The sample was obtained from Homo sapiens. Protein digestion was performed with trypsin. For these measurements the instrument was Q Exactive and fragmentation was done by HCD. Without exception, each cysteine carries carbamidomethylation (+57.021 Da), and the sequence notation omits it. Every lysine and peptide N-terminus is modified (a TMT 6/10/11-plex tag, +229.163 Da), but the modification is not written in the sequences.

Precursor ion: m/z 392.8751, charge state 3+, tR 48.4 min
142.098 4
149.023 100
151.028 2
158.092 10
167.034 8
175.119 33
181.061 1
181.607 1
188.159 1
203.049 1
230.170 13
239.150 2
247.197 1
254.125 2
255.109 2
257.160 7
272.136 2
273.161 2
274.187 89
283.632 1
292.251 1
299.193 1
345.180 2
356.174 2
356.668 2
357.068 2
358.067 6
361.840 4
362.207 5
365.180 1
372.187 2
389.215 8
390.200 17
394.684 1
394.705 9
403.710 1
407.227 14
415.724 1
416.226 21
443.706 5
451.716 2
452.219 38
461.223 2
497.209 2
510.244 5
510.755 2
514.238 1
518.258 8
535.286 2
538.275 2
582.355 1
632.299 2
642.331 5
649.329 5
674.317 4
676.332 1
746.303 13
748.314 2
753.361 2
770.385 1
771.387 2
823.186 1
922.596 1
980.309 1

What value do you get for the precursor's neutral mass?
M = (m/z − 1.00728) × 3 = 1175.603 Da.

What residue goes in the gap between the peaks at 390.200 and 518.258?
The residue mass of glutamine (Q) is 128.059, which matches the gap of 128.058.

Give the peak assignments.
ion	m/z
y1 +R	175.119
y2 +V	274.187
y3 +D	389.215
y4²⁺ +R	273.161
b1 +C	390.200
b2 +Q	518.258
b3 +N	632.299
b4²⁺ +R	394.705
b5²⁺ +D	452.219
y1-NH3	158.092
y2-NH3	257.160
y3-NH3	372.187
y5-NH3	642.331
b4-H2O	770.385
b5-NH3²⁺	443.706
a1	362.207
internal RD	272.136
internal QNRD	514.238
cleaved tag	230.170

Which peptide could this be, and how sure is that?
CQNRDVR
ID confidence: 99%

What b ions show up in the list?
b1, b2, b3, b4 and b5.

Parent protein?
Lysozyme C (LYZ, P61626), residues 134 to 140.